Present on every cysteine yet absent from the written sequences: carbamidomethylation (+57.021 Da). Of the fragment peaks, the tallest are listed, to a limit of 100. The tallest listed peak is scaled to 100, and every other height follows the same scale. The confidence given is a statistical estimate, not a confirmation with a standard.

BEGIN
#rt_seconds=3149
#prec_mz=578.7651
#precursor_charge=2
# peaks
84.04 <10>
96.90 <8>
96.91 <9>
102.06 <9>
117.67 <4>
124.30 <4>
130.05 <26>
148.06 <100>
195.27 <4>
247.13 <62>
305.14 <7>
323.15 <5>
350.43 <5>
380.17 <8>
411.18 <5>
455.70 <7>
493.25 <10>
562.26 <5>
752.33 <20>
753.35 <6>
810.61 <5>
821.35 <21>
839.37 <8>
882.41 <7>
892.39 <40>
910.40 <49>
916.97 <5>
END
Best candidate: ANHGLSGDSAVE
Est. probability: 99%
Monoisotopic mass: 1155.5156 Da
Precursor mass error: +0.0 ppm
Share of listed intensity explained: 88%
Bonds covered: 7 of 11
Neutral mass: 1155.516 Da
Cleavage: one end was not made by the enzyme
Stretches of unproven order: A1-H3, S6-D8
Matched peaks:
  84.04 imm E-H2O
  102.06 imm E
  130.05 y1-H2O+
  148.06 y1+
  247.13 y2+
  305.14 b3-H2O+
  323.15 b3+
  380.17 b4+
  411.18 b9-H2O++
  455.70 b10++
  493.25 b5+
  752.33 b8+
  821.35 b9-H2O+
  839.37 b9+
  882.41 a10+
  892.39 b10-H2O+
  910.40 b10+

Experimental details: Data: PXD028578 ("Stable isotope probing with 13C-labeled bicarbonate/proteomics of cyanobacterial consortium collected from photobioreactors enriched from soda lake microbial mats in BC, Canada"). The material is from Phormidium sp. OSCR. Sample conditions: material: cell pellet; treatment: 13C-bicarbonate (2% 13C); setting: stirred photobioreactor, 16:8 h light:dark. Digestion enzyme: trypsin. Data were collected with HCD fragmentation on Q Exactive.